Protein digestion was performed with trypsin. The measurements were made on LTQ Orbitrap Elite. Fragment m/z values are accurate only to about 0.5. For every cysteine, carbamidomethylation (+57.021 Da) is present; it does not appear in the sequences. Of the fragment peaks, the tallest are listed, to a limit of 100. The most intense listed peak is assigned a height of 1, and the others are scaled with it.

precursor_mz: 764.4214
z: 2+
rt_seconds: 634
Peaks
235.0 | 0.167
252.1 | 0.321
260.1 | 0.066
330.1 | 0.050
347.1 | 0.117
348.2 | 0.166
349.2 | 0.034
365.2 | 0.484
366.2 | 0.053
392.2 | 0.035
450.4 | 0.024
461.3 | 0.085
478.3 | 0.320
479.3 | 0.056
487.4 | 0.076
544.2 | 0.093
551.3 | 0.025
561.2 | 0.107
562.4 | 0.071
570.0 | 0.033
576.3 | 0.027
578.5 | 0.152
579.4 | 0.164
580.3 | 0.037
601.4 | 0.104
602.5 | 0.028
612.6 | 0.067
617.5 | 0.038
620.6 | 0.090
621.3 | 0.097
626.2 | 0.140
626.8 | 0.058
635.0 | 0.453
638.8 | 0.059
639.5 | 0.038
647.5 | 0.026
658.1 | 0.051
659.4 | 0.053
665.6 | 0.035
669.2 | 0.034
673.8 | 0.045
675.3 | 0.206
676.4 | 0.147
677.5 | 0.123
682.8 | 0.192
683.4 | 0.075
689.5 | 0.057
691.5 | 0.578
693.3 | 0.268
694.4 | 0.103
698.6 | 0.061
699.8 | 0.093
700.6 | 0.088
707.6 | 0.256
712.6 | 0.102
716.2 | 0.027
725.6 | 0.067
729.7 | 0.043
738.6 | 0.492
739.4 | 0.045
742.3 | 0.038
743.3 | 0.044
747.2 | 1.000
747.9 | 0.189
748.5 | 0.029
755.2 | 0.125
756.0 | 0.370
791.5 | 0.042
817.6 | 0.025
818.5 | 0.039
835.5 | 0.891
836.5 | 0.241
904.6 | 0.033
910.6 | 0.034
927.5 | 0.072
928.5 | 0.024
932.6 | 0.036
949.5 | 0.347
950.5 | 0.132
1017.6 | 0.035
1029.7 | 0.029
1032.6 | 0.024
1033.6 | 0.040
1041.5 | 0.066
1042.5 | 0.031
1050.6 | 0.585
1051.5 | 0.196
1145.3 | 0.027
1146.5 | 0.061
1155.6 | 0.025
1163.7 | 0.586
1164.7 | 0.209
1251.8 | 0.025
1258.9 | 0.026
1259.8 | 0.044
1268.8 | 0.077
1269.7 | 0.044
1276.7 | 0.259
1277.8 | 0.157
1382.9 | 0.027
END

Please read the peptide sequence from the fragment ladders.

The precursor appears at m/z 764.4214 with charge 2+; its neutral mass is 1526.828 Da.

From the C-terminus, the y series, with water plus one proton (19.018) as its origin:
y2 260.1: +241.1 = possibly K/Q + L/I (order not shown)
y4 487.4: +227.3 = possibly A + R, or K/Q + V, or L/I + N (order not shown)
y5 601.4: +114.0 = N
y6 738.6: +137.2 = H
y7 835.5: +96.9 = P
y8 949.5: +114.0 = N
y9 1050.6: +101.1 = T
y10 1163.7: +113.1 = L/I
y11 1276.7: +113.0 = L/I
Step from the final y ion to the whole peptide (MH+): 251.1 = possibly H + N (order not shown)

Series: b; read from: N-terminus; start: a proton (1.007):
b2 252.1: +251.1 = possibly H + N (order not shown)
b3 365.2: +113.1 = L/I
b4 478.3: +113.1 = L/I
b5 579.4: +101.1 = T
b6 693.3: +113.9 = N
b8 927.5: +234.2 = possibly A + Y, or F + S, or H + P, or M(+15.99) + S (order not shown)
b9 1041.5: +114.0 = N
b10 1155.6: +114.1 = N
b11 1268.8: +113.2 = L/I
From the last b ion up to MH+ less water: 241.0 = possibly K/Q + L/I (order not shown)

Reading, N- to C-terminus: {251.1}LLTNPHNNL{241.1} (unresolved stretches are given as masses). L is written for L/I.

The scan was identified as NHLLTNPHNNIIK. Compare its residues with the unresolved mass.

251.1 = NH (calculated 251.102)
241.1 = IK (calculated 241.179)
Total: 1526.832 Da calculated, 1526.828 Da from the precursor.

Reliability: 0.99
Ion assignments: b2-NH3 235.0 | b2 252.1 | y2 260.1 | b3-H2O 347.1 | b3-NH3 348.2 | b3 365.2 | b3 M+1 366.2 | b4-NH3 461.3 | b4 478.3 | b4 M+1 479.3 | y4 487.4 | a5 551.3 | b5-H2O 561.2 | b10^2 578.5 | b5 579.4 | b5 M+1 580.3 | y5 601.4 | y5 M+1 602.5 | b11^2 635.0 | b6-H2O 675.3 | b12^2 691.5 | b6 693.3 | b6 M+1 694.4 | y12^2 707.6 | y6 738.6 | y6 M+1 739.4 | y7-NH3 818.5 | y7 835.5 | y7 M+1 836.5 | b8 927.5 | b8 M+1 928.5 | y8 949.5 | y8 M+1 950.5 | y9-H2O 1032.6 | b9 1041.5 | b9 M+1 1042.5 | y9 1050.6 | y9 M+1 1051.5 | y10-NH3 1146.5 | b10 1155.6 | y10 1163.7 | y10 M+1 1164.7 | y11-NH3 1259.8 | b11 1268.8 | b11 M+1 1269.7 | y11 1276.7 | y11 M+1 1277.8